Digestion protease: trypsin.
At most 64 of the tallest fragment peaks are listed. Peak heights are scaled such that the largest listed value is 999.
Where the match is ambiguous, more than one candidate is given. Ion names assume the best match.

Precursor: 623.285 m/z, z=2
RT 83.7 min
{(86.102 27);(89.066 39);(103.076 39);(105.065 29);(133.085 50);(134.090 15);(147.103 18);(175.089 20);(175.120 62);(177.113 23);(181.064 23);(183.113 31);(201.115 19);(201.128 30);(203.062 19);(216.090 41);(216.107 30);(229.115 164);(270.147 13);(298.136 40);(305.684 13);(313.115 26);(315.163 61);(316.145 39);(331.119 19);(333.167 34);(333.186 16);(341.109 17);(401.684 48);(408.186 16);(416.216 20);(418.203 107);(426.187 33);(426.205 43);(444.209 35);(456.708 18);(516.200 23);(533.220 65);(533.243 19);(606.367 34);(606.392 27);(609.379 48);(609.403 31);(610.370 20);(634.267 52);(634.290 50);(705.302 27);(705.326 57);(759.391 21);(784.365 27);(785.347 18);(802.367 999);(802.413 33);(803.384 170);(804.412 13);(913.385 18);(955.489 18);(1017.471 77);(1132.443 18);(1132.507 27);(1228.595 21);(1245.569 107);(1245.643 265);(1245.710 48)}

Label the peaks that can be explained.
175.120 [y1]; 418.203 [y3]; 634.290 [y5]; 705.326 [y6]; 802.367 [y7]; 401.684 [y7++]; 1017.471 [y9]; 1132.507 [y10]; 229.115 [b2]; 316.145 [b3]; 444.209 [b4]; 516.200 [y4-NH3]; 784.365 [y7-H2O]; 785.347 [y7-NH3]; 913.385 [y8-NH3]; 456.708 [y8-H2O++]; 298.136 [b3-H2O]; 426.205 [b4-H2O]; 416.216 [a4]; 1245.569 [p]; 270.147 [int(PAT)]

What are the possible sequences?
LDSQPATDQDR, almost certain, 99%

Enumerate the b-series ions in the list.
b2, b3 and b4.

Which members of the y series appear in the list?
y1, y3, y5, y6, y7, y9 and y10.